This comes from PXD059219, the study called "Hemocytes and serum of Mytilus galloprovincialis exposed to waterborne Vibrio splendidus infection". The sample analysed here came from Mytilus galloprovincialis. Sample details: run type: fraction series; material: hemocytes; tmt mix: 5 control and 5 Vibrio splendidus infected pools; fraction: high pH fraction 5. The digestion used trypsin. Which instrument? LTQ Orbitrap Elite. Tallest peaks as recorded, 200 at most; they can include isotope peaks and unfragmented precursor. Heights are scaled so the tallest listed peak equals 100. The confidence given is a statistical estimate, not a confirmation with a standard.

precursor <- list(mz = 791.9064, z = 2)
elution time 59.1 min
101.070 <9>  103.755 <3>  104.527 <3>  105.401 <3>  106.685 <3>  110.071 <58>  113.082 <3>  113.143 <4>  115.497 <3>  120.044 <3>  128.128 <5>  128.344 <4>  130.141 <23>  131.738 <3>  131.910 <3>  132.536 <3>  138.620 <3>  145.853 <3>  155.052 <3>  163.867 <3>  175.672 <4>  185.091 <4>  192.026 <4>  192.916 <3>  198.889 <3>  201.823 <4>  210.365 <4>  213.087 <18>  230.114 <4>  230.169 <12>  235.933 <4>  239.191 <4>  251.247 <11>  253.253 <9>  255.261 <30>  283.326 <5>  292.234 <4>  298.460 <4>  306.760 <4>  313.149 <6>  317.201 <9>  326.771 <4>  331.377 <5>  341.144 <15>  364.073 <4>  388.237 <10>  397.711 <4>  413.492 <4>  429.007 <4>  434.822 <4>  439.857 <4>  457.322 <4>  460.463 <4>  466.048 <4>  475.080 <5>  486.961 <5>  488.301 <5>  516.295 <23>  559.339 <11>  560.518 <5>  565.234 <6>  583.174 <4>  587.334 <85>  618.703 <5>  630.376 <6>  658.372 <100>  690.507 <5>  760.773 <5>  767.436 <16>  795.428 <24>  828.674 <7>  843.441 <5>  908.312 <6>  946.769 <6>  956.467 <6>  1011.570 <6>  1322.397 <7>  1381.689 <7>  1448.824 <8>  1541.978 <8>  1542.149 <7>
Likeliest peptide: [TMT6plex]-SAGAAAHPDQSTQL [good, 90%]
Mods: a TMT 6/10/11-plex tag on the N-terminus
Monoisotopic mass: 1581.7950 Da
Mass error: +2.1 ppm
Matched intensity: 59%
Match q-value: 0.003
Precursor neutral mass: 1581.798 Da
Order not fixed by the main ion series: G3-A4, P8-L14
Labelled peaks: 658.372 (b6+); 587.334 (b5+); 110.071 (Imm-H); 795.428 (b7+); 516.295 (b4+); 130.141 (reporter); 213.087 (int. PD); 767.436 (a7+); 341.144 (int. PDQ); 230.169 (tag ion); 559.339 (a5+); 388.237 (b2+); 101.070 (Imm-Q); 317.201 (b1+); 630.376 (a6+); 488.301 (a4+); 128.128 (reporter); 185.091 (int. PD-CO); 230.114 (int. TQ)